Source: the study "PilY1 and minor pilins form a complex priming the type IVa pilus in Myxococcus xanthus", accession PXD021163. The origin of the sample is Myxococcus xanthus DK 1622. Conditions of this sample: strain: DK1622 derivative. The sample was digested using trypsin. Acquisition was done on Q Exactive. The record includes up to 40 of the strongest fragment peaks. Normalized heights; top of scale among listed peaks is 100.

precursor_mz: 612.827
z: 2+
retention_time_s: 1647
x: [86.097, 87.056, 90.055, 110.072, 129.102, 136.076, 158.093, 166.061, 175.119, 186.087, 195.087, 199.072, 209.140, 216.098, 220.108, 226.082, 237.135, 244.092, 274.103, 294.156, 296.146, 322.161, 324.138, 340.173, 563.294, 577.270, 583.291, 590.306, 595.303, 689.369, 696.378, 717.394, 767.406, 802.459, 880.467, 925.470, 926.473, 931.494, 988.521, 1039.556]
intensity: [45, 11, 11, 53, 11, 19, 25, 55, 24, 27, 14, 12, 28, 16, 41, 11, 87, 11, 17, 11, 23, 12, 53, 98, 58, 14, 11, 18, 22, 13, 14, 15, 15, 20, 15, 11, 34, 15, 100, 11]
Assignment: VHGELVAAWSR (99%)
Calculated mass: 1223.6411 Da; Intensity explained: 46%; Protein match: Transporter (MXAN_3744, Q1D5Z7); Location: 502-512; Residues the ladder does not order: A7-S10
Interpreted peaks:
86.097,Imm-L/I
110.072,Imm-H
158.093,y1-NH3
175.119,y1
195.087,internal HG
209.140,a2
237.135,b2
294.156,b3
563.294,y10++
590.306,y5
689.369,y6
802.459,y7
931.494,y8
988.521,y9